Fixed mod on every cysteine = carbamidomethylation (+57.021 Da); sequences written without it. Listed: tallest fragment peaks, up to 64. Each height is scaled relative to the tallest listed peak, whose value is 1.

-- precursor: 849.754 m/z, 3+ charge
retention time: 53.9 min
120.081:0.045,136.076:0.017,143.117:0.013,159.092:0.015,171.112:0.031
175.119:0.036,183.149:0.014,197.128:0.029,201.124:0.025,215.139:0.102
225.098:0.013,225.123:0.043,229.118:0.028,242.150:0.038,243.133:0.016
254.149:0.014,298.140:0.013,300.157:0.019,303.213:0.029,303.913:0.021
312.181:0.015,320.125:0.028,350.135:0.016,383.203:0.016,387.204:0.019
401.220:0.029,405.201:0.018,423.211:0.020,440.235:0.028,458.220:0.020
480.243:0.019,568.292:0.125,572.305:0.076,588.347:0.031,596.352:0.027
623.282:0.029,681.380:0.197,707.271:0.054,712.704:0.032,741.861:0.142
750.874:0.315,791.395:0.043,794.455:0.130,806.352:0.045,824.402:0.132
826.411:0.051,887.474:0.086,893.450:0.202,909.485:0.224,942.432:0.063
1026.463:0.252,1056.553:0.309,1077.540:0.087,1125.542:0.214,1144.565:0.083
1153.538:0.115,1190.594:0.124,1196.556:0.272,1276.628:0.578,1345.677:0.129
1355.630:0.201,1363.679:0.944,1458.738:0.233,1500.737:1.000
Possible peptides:
1. ELGFDSLWVHSGYFDIIQQHR (0.99)
Modified residues: none
Molecular formula: C118H167N31O33
Monoisotopic mass: 2546.2343 Da
Explained intensity: 68%
Backbone bonds with an ion: 14 of 20
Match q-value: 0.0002
Neutral mass: 2546.240 Da
Order not fixed by the main ion series: E1-L2, F4-L7, W8-V9, G12-Y13
Interpreted peaks: F immonium 120.08, Y immonium 136.08, LG-CO internal 143.12, W immonium 159.09, LG internal 171.11, y1 175.12, SL internal 201.12, a2 215.14, HS internal 225.10, b2-H2O 225.12, DI internal 229.12, IQ internal 242.15, b2 243.13, b3 300.16, y2 312.18, GFD internal 320.13, FDS internal 350.14, SLW internal 387.20, y3-NH3 423.21, y3 440.24, y4 568.29, y5 681.38, y12-H2O++ 741.86, y12++ 750.87, y13-H2O++ 791.40, y6 794.46, y14++ 893.45, y7 909.49, y8 1056.55, y19-NH3++ 1144.57, y10 1276.63, y11-H2O 1345.68, y11 1363.68, y12 1500.74

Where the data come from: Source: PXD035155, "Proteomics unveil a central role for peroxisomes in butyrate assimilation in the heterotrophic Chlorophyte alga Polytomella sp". The sample derives from Polytomella sp. SAG 198.80. Experimental condition: strain: SAG 198.80; material: cells; medium: HAP medium with acetate (1 gC/L); time: exponential growth phase. Proteins were digested with trypsin. The peptides were measured on Q Exactive HF.